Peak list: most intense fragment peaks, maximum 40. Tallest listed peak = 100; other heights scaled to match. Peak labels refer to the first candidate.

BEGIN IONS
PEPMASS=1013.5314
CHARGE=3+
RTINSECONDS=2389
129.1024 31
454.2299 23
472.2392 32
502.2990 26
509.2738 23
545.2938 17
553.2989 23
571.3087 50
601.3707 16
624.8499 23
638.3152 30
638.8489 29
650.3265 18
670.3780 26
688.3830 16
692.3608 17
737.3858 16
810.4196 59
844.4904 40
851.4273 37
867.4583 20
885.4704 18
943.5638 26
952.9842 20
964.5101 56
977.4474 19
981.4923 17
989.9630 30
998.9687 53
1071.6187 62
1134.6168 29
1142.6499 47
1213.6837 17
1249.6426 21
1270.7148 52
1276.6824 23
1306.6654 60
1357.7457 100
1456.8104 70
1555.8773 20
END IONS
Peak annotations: 1357.7457 b13-H2O | 1306.6654 y12 | 810.4196 b15++ | 964.5101 y8 | 851.4273 y7 | 129.1024 y1-H2O | 638.3152 y5 | 638.8489 b12++ | 1134.6168 y10 | 509.2738 y4 | 1276.6824 b12 | 1249.6426 y11 | 952.9842 b18++ | 981.4923 b19++ | 545.2938 b5 | 692.3608 b6 | 688.3830 b13++ | 737.3858 y6
Candidates, best first:
1) KTSEVFKNSGVVVEDLGDGILNVEFQSK (confidence 99%)
Molecular formula: C134H216N34O46
Calculated monoisotopic mass: 3037.5608 Da
Error: +3.8 ppm
Intensity explained: 46%
Protein match: 3-hydroxyacyl-CoA dehydrogenase NAD-binding protein (Celly_2545, F0RIL8)
Species: Cellulophaga lytica

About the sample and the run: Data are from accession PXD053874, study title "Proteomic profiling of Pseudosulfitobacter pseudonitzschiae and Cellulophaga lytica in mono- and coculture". The study covers Cellulophaga lytica and Pseudosulfitobacter pseudonitzschiae. Experimental condition: material: cells from agar colonies; medium: RMAR agar (1.2% agar). The digestion used trypsin. For these measurements the instrument was Orbitrap Exploris 480 and fragmentation was done by HCD.